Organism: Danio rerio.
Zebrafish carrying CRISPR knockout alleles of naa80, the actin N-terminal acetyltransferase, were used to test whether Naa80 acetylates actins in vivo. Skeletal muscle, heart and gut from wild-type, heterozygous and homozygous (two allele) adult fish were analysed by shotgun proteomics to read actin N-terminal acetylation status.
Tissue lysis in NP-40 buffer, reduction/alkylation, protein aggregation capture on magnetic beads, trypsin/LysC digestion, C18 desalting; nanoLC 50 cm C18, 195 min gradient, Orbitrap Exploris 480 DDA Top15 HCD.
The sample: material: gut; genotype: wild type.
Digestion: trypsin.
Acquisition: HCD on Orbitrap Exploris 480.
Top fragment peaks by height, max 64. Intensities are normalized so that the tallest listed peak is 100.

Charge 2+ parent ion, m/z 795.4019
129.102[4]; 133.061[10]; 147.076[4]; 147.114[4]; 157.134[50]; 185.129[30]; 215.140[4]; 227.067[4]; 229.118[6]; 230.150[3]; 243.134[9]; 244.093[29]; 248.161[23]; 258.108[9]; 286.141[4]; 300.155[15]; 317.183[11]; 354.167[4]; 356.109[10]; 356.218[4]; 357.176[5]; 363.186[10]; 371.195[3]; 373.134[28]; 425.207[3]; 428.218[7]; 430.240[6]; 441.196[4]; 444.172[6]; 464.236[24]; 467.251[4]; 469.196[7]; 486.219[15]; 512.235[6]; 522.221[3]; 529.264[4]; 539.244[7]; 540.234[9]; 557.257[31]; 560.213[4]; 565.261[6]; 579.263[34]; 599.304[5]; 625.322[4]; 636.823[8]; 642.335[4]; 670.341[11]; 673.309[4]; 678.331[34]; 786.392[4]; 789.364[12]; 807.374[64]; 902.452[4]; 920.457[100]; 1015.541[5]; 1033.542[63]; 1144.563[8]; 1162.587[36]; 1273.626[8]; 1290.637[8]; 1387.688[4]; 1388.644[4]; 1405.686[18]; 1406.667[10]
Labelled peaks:
| m/z | ion |
|---|---|
| 147.114 | y1 +K |
| 248.161 | y2 +T |
| 363.186 | y3 +D |
| 464.236 | y4 +T |
| 579.263 | y5 +D |
| 678.331 | y6 +V |
| 807.374 | y7 +E |
| 920.457 | y8 +I |
| 1033.542 | y9 +I |
| 1162.587 | y10 +E |
| 1290.637 | y11 +Q |
| 185.129 | b2 +AL |
| 300.155 | b3 +D |
| 428.218 | b4 +Q |
| 557.257 | b5 +E |
| 670.341 | b6 +I |
| 129.102 | y1-H2O |
| 230.150 | y2-H2O |
| 789.364 | y7-H2O |
| 902.452 | y8-H2O |
| 1015.541 | y9-H2O |
| 1273.626 | y11-NH3 |
| 636.823 | y11-H2O^2 |
| 1388.644 | y12-NH3 |
| 539.244 | b5-H2O |
| 540.234 | b5-NH3 |
| 157.134 | a2 |
| 529.264 | a5 |
| 786.392 | parent-H2O^2 |
| 215.140 | int. EI-CO |
| 229.118 | int. LD |
| 243.134 | int. EI |
| 244.093 | int. DQ |
| 258.108 | int. QE |
| 356.218 | int. EII |
| 357.176 | int. LDQ |
| 371.195 | int. QEI |
| 373.134 | int. DQE |
| 486.219 | int. LDQE |
First choice: ALDQEIIEVDTDTK [99%]
PTMs: none | Formula: C67H112N16O28 | Error: +3.8 ppm | Cleavages seen: 12 of 13 | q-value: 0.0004 | Protein: Small ribosomal subunit protein eS17 (zgc:114188, Q5BJA1) | Residues: 90-103 | Protein's organism: Danio rerio | Measured neutral mass: 1588.789 Da | Specificity: one end was not made by the enzyme | Order not fixed by the main ion series: A1-L2